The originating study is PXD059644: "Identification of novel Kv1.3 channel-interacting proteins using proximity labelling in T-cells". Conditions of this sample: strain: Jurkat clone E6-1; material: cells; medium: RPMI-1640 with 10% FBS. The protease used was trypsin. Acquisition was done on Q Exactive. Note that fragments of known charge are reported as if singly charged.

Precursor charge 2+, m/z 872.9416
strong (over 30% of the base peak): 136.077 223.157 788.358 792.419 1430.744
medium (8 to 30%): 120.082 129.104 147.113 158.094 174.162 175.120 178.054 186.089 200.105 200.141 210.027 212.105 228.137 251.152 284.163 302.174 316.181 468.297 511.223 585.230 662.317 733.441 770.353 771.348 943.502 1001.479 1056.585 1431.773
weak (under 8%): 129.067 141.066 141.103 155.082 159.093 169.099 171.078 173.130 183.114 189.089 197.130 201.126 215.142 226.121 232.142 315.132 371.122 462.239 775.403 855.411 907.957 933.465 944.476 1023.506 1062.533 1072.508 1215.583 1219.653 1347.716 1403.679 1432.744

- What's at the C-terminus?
  Arginine, i.e. R.

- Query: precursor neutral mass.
  1743.869 Da, found by subtracting 1.00728 from the m/z and multiplying the difference by 2.

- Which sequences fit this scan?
  HIM(+15.99)QYIAAVTNPSQR
Confidence: firm

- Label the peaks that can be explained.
  * 136.077 = immonium Y
* 158.094 = y1-NH3
* 175.120 = y1
* 223.157 = a2
* 251.152 = b2
* 943.502 = y9
* 944.476 = b8
* 1056.585 = y10
* 1219.653 = y11
* 1347.716 = y12
* 1430.744 = y13-CH4SO

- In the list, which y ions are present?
  y1, y9, y10, y11 and y12.